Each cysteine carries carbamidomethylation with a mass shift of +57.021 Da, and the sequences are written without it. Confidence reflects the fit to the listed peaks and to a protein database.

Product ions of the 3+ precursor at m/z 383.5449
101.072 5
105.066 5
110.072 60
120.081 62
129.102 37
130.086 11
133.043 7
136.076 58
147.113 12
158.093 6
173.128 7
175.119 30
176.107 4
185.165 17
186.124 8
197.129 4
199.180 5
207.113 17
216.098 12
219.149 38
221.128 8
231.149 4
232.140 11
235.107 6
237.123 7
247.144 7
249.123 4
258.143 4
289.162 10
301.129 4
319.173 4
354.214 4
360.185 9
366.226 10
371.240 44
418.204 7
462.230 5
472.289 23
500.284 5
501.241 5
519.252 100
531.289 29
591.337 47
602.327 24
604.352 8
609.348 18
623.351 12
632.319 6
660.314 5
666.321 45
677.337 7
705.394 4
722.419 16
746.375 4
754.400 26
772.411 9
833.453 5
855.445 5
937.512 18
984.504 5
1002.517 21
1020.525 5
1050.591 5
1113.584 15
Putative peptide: KFTYHTPVR
How sure: 99%
PTMs: none
Mass error: -0.8 ppm
Backbone bonds with an ion: 6 of 8
Source protein: Probable eukaryotic initiation factor 4A (Tb10.61.2130, Q388E8)
Position in protein: 258-266
Precursor neutral mass: 1147.613 Da
Order taken from the database: F2-T3, P7-V8
Assignments:
101.072 5 none
105.066 5 none
110.072 60 immonium H
120.081 62 immonium F
129.102 37 none
130.086 11 none
133.043 7 none
136.076 58 immonium Y
147.113 12 none
158.093 6 y1-NH3
173.128 7 none
175.119 30 y1
176.107 4 none
185.165 17 none
186.124 8 y3++
197.129 4 internal PV
199.180 5 none
207.113 17 none
216.098 12 none
219.149 38 none
221.128 8 internal FT-CO
231.149 4 none
232.140 11 none
235.107 6 none
237.123 7 none
247.144 7 none
249.123 4 internal FT
258.143 4 y6+++
289.162 10 none
301.129 4 internal YH
319.173 4 none
354.214 4 y3-NH3
360.185 9 none
366.226 10 none
371.240 44 y3
418.204 7 none
462.230 5 none
472.289 23 y4
500.284 5 none
501.241 5 none
519.252 100 none
531.289 29 none
591.337 47 y5-H2O
602.327 24 none
604.352 8 none
609.348 18 y5
623.351 12 none
632.319 6 none
660.314 5 b5-NH3
666.321 45 none
677.337 7 b5
705.394 4 none
722.419 16 none
746.375 4 none
754.400 26 y6-H2O
772.411 9 y6
833.453 5 none
855.445 5 y7-H2O
937.512 18 none
984.504 5 none
1002.517 21 y8-H2O
1020.525 5 y8
1050.591 5 none
1113.584 15 none

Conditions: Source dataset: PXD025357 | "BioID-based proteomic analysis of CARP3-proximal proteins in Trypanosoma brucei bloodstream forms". Sample origin: Trypanosoma brucei. The sample: material: cells; time: bloodstream form. Digestion protease: trypsin. Note that the instrument was Q Exactive. These are deconvoluted peaks, so an ion of higher charge, the precursor included, can appear at its 1+ m/z.